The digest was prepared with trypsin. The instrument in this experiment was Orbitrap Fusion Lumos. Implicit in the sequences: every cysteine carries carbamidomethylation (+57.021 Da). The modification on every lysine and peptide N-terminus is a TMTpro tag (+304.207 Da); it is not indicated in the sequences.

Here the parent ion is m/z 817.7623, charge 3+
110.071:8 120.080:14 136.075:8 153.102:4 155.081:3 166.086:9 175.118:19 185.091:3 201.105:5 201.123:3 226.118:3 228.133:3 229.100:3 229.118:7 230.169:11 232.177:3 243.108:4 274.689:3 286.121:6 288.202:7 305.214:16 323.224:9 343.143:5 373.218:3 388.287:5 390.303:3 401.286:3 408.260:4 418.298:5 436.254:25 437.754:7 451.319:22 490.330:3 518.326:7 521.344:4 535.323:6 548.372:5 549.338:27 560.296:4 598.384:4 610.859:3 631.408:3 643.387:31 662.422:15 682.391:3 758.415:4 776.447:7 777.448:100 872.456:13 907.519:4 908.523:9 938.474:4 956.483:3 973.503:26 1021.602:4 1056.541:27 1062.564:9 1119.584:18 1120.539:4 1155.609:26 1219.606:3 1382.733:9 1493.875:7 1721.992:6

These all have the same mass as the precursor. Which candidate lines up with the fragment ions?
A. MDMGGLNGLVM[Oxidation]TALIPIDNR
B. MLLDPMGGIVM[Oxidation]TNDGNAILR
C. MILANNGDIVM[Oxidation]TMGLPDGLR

B, which is MLLDPMGGIVM[Oxidation]TNDGNAILR. Matched b and y ions: 2 for A, 15 for B and 5 for C.

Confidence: high, 99%
Peaks accounted for: 777.45: b4 | 643.39: y6 | 549.34: b2 | 1056.54: y10-CH4SO | 1155.61: y11-CH4SO | 973.50: y9 | 436.25: b1 | 175.12: y1 | 1119.58: b8 | 305.21: cleaved tag | 662.42: b3 | 872.46: y8 | 1062.56: b7 | 1382.73: y14-CH4SO | 288.20: y2 | 229.12: int LD | 286.12: int PMG | 343.14: int PMGG | 201.11: int PM-CO | 1120.54: y10 | 408.26: a1 | 758.42: y7 | 243.11: int GNA | 521.34: a2 | 1219.61: y11 | 401.29: y3 | 956.48: y9-NH3 | 201.12: int LD-CO | 228.13: int GGI | 229.10: int PM